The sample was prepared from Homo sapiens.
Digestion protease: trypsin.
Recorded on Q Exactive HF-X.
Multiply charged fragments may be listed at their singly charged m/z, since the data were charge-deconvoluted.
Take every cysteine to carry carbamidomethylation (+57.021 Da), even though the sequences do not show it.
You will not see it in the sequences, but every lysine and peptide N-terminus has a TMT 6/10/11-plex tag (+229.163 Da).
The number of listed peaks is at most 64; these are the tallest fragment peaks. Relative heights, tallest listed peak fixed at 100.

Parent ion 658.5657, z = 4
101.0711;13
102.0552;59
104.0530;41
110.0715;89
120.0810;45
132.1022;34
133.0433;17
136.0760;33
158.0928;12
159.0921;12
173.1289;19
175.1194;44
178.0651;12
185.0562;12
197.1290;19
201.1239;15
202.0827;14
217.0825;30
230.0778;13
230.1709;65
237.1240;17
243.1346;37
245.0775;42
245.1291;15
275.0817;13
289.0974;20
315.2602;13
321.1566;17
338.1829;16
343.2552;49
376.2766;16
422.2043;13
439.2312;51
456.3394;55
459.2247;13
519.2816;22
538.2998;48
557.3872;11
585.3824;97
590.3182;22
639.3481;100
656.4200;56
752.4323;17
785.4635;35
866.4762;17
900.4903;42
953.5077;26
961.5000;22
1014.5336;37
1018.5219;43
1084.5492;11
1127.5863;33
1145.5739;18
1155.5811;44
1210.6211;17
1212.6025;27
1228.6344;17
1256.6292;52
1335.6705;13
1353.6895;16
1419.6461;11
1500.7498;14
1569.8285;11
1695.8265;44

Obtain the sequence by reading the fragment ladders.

For precursor m/z 658.5657 and charge 4+: neutral mass 2630.234 Da.

y ladder, starting at 19.018 for water plus a proton, read from the C-terminus:
y1 175.1194: +156.1016 = R
y2 338.1829: +163.0635 = Y
y3 439.2312: +101.0483 = T
y4 538.2998: +99.0686 = V
y5 639.3481: +101.0483 = T
y6 752.4323: +113.0842 = L/I
y7 866.4762: +114.0439 = N
y8 953.5077: +87.0315 = S
y9 1084.5492: +131.0415 = M
y10 1212.6025: +128.0533 = Q
From the last y ion up to MH+: 1418.64 = an unassigned stretch

b ladder as read from the N-terminus, with a proton (1.007) as the base:
b1 343.2552: +342.2479 = L/I with the terminal +229.16
b2 456.3394: +113.0842 = L/I
b3 585.3824: +129.0430 = E
b4 656.4200: +71.0376 = A
b5 785.4635: +129.0435 = E
b6 900.4903: +115.0268 = D
b7 1014.5336: +114.0433 = N
b8 1145.5739: +131.0403 = M
b10 1419.6461: +274.0722 = a gap, perhaps C(+57.02) + N

These steps get as far as LLEAEDNM[274.0722 Da]QMSNLTVTYR, leaving the gaps open. I and L are not distinguished.

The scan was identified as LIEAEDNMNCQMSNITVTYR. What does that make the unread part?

274.0722: NC(cam), 274.074 by calculation
Total: 2630.234 Da calculated, 2630.234 Da from the precursor.

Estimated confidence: 99%
Peak labels: [(101.0711, "immonium Q"), (102.0552, "immonium E"), (104.0530, "immonium M"), (133.0433, "immonium C(cam)"), (136.0760, "immonium Y"), (158.0928, "y1-17"), (173.1289, "int. TV-28"), (175.1194, "y1"), (201.1239, "int. TV"), (202.0827, "int. SN"), (217.0825, "int. ED-28"), (230.0778, "int. DN"), (230.1709, "intact tag"), (243.1346, "int. IE"), (245.0775, "int. ED"), (275.0817, "int. NC"), (289.0974, "int. CQ"), (315.2602, "a1"), (321.1566, "y2-17"), (338.1829, "y2"), (343.2552, "b1"), (422.2043, "y3-17"), (439.2312, "y3"), (456.3394, "b2"), (538.2998, "y4"), (557.3872, "a3"), (585.3824, "b3"), (639.3481, "y5"), (656.4200, "b4"), (752.4323, "y6"), (785.4635, "b5"), (866.4762, "y7"), (900.4903, "b6"), (953.5077, "y8"), (1014.5336, "b7"), (1084.5492, "y9"), (1145.5739, "b8"), (1212.6025, "y10"), (1419.6461, "b10")]